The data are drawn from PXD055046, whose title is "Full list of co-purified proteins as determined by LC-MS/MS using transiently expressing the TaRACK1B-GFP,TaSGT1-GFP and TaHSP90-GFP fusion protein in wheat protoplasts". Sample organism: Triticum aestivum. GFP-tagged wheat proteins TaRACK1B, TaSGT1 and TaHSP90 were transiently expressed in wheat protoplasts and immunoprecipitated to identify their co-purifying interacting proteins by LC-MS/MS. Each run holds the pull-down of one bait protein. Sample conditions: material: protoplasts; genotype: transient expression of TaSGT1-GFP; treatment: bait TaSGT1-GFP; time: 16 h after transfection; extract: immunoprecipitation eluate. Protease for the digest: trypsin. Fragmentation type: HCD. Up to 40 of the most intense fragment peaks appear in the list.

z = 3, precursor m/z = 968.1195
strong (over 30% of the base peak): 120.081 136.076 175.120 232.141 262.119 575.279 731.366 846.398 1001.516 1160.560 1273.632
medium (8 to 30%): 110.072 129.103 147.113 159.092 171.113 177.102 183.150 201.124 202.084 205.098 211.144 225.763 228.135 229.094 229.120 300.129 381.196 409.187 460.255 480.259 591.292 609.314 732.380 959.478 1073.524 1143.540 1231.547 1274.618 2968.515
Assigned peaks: 175.120 y1+, 232.141 y2+, 460.255 y4+, 575.279 y5+, 731.366 y7+, 846.398 y8+, 959.478 y9+, 1073.524 y10+, 1160.560 y11+, 1273.632 y12+, 205.098 b2+, 262.119 b3+, 409.187 b4+, 609.314 b6+, 1231.547 b12+, 1143.540 y11-NH3+, 591.292 b6-H2O+, 177.102 a2+, 381.196 a4+, 201.124 int(VT), 202.084 int(SN), 228.135 int(NL), 229.094 int(NN), 229.120 int(EV), 300.129 int(NNA), 120.081 F immonium, 136.076 Y immonium
Sequences that fit:
1. GFGFVTYGSADEVNNAISNLDGVDLDGR (almost certain)
Formula: C125H188N34O46
Theoretical neutral mass: 2901.3417 Da
Intensity explained: 78%
Backbone bonds with an ion: 15 of 27
Measured neutral mass: 2901.337 Da